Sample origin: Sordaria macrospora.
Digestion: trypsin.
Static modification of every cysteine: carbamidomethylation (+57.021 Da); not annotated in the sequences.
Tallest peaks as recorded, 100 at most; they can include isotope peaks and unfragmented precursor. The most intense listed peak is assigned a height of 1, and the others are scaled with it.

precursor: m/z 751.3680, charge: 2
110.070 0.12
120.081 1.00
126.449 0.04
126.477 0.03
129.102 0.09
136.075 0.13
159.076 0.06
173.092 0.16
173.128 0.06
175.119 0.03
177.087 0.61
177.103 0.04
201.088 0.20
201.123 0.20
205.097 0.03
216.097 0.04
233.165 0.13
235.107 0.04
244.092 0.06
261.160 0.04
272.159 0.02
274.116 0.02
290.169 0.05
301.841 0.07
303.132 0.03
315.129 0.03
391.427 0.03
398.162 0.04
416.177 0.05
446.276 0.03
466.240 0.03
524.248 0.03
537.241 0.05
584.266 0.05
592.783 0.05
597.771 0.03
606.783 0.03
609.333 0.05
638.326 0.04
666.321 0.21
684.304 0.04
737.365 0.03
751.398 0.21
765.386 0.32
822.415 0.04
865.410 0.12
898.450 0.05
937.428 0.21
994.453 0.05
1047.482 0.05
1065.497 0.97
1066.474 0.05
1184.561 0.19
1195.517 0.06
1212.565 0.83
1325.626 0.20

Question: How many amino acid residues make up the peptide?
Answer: Length: 14 residues.

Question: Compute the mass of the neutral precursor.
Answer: It is 1500.721 Da, since (m/z − 1.00728) × 2 gives that value.

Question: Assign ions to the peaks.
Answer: y2+ (177.087); y3+ (290.169); b2+ (201.088); b3+ (315.129); b4+ (416.177); b6+ (666.321); b7+ (765.386); b8+ (822.415); b9+ (937.428); b10+ (1065.497); b11+ (1212.565); b11++ (606.783); b12+ (1325.626); y2-H2O+ (159.076); y3-H2O+ (272.159); b4-H2O+ (398.162); b10-H2O+ (1047.482); b10-H2O++ (524.248); b11-H2O++ (597.771); a2+ (173.092); a6+ (638.326); a11+ (1184.561); LS-CO internal (173.128); LS internal (201.123); NT internal (216.097); FL-CO internal (233.165); EN internal (244.092); FL internal (261.160); NTLH internal (466.240); imm. H (110.070); imm. F (120.081)

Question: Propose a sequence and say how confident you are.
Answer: AENTLHVGDQFLSA
Reliability: 99%

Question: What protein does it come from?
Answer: IMP-specific 5'-nucleotidase 1 (SMACR_05391, A0A8S8ZNF0), residues 382 to 395.

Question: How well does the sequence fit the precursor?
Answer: A theoretical m/z of 751.3677 puts the error at +0.4 ppm.

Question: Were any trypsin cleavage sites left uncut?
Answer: Missed sites: 0.

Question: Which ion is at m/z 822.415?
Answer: Ion: b8+. m/z: 822.415. Corresponds to the first 8 residues (AENTLHVG), charge 1+.